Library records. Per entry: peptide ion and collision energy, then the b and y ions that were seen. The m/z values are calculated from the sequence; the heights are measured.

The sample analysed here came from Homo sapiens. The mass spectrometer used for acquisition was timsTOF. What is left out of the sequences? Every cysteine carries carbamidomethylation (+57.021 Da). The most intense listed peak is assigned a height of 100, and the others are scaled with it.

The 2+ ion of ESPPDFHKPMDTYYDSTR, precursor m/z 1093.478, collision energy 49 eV
314.135 100 b3
363.199 68 y3
478.226 46 y4
905.400 81 y7
938.437 85 b8

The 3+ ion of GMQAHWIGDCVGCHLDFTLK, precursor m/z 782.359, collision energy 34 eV
361.245 52 y3
388.165 79 b4
437.245 7 y7++
508.313 31 y4
525.224 47 b5
545.771 58 y9++
623.340 48 y5
675.321 44 y11++
711.303 52 b6
732.834 61 y12++
736.424 55 y6
761.345 64 y13++
805.326 58 b14++
824.387 23 b7
873.483 8 y7
881.409 43 b8
910.927 50 y15++
919.382 55 b16++
992.916 100 b17++
996.436 42 b9
1043.440 74 b18++
1079.004 42 y18++
1090.535 43 y9
1099.982 17 b19++

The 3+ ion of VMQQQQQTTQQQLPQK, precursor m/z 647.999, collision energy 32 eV
359.175 30 b3
372.224 46 y3
435.246 30 y7++
485.308 9 y4
487.233 34 b4
613.367 28 y5
615.292 23 b5
741.425 15 y6
743.350 33 b6
792.410 56 y13++
869.484 100 y7
970.532 45 y8
972.457 23 b8
1071.579 51 y9
1201.563 6 b10

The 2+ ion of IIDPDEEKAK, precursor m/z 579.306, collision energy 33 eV
218.150 29 y2
342.202 31 b3
604.330 26 y5
683.325 17 b6
719.357 29 y6
816.410 32 y7
931.437 100 y8
1044.521 21 y9

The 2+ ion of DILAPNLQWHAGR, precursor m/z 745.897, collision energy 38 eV
229.118 36 b2
342.202 100 b3
413.239 41 b4
440.236 35 y4
510.292 24 b5
624.335 15 b6
626.316 40 y5
737.419 49 b7
754.374 23 y6
865.478 28 b8
867.458 14 y7
981.501 44 y8
1078.554 50 y9
1149.591 25 y10
1262.675 4 y11

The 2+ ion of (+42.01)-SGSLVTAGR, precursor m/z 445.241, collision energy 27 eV
486.256 97 b5
503.294 72 y5
616.378 14 y6
658.341 90 b7
703.410 53 y7
715.362 91 b8
760.431 100 y8

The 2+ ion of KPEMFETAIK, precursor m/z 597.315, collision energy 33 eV
226.155 50 b2
260.197 32 y2
331.234 40 y3
355.198 27 b3
432.282 57 y4
486.238 28 b4
561.324 10 y5
633.307 22 b5
708.393 43 y6
762.349 81 b6
839.433 66 y7
863.397 57 b7
934.434 44 b8
968.476 47 y8
1047.518 40 b9
1065.529 100 y9

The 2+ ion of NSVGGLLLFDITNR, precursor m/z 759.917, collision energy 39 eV
289.162 96 y2
301.151 12 b3
390.210 100 y3
415.194 82 b5
618.321 86 y5
765.389 79 y6
878.473 49 y7
991.557 38 y8
1104.641 90 y9
1218.684 85 y11